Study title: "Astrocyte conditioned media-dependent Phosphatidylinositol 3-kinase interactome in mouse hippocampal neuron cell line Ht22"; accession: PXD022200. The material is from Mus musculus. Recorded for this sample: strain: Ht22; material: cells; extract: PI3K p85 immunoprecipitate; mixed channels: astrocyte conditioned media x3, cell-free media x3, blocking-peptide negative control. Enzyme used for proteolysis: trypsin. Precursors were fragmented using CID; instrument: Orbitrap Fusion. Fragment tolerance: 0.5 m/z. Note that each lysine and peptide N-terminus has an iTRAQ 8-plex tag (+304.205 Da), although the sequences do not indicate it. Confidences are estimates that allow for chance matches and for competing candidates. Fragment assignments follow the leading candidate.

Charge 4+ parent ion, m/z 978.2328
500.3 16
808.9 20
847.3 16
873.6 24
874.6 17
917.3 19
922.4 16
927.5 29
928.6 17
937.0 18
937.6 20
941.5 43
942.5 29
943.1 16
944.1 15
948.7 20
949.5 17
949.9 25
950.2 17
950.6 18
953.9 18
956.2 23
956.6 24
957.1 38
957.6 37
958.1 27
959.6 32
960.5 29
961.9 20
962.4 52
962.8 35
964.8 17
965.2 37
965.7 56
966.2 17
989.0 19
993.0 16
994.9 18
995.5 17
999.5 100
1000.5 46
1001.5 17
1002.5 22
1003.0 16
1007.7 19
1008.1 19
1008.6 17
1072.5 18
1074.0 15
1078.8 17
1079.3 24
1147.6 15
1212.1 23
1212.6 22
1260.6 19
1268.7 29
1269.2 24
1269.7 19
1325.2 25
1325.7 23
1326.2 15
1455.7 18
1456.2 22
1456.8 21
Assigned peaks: none
Putative peptide: no reliable match
Observed mass: 3908.902 Da